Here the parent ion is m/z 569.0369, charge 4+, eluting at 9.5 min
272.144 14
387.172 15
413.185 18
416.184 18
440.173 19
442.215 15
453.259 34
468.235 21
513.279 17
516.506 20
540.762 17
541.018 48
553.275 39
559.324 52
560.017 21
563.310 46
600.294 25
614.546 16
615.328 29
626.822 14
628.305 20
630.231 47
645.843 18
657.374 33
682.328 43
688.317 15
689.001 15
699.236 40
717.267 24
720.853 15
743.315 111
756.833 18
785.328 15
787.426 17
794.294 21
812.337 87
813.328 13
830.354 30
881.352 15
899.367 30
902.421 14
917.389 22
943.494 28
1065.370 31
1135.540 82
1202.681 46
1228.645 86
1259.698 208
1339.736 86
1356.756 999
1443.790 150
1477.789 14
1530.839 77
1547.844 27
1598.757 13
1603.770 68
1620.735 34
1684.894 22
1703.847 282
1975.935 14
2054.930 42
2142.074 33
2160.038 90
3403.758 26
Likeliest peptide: LPSDGTGDSSPGSGKRTPSRSVK
Confidence: 90%
Modified residues: none | Explained intensity: 61% | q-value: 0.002 | From protein: GPRIN family member 3 (Gprin3, A0ABK0LZG4) | Protein positions: 645-667 | Organism: Rattus norvegicus | Precursor neutral mass: 2272.118 Da | Stretches of unproven order: G5-G7, S13-K23
Assignments:
413.185  b4
516.506  y21^4
540.762  y22^4
553.275  b6-H2O
559.324  y5-NH3
600.294  a7
628.305  b7
688.317  y21^3
743.315  b8
812.337  b9-H2O
813.328  b9-H2O isotope
830.354  b9
899.367  b10-H2O
917.389  b10
1202.681  y11
1259.698  y12
1339.736  y13-NH3
1356.756  y13
1443.790  y14
1530.839  y15
1684.894  y17-H2O
1975.935  y20
2142.074  y22-H2O
2160.038  y22

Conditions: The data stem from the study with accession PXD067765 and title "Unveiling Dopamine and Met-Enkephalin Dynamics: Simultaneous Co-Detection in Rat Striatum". Biological source: Rattus norvegicus. Conditions of this sample: material: striatal slice releasate; extract: C18 microbead capture. Data were acquired on peptides that had not been treated with a protease. Spectrometer: timsTOF Pro 2.